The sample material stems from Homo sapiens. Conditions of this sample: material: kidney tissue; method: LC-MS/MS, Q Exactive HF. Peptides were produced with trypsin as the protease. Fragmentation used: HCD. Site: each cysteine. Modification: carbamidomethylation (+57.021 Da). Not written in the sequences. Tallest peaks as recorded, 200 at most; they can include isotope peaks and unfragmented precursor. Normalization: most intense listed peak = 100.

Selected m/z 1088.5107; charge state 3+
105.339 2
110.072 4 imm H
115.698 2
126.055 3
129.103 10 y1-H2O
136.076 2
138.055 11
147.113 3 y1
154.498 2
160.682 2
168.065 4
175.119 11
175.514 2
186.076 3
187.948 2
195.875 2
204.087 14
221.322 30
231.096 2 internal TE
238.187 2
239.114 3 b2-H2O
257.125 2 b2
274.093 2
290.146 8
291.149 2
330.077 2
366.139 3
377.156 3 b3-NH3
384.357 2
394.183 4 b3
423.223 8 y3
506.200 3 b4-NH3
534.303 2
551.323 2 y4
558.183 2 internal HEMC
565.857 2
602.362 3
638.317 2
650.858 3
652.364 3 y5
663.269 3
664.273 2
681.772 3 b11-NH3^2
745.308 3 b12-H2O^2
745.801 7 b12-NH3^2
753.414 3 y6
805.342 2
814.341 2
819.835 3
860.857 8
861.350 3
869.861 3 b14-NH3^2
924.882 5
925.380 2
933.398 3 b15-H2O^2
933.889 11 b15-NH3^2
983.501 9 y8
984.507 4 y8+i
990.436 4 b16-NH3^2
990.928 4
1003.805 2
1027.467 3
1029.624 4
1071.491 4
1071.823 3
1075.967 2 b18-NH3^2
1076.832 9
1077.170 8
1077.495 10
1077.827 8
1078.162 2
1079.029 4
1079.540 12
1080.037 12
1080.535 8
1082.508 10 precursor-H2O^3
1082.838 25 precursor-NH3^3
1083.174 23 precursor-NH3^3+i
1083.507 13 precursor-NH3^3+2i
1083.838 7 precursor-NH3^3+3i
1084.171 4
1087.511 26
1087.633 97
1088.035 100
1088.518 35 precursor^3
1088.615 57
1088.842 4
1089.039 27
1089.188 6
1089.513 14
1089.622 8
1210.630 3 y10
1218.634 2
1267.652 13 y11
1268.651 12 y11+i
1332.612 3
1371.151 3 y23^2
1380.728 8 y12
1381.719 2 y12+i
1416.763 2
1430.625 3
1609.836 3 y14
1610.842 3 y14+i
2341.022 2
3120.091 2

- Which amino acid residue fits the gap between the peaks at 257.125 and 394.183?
  The gap is 137.058, which matches histidine (H), residue mass 137.059.

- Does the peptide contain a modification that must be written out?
  No.

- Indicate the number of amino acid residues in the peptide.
  The peptide has 27 residues.

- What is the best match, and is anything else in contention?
  QQHEMCLNHSNQFTQLGNITETTKFEK (confidence 99%)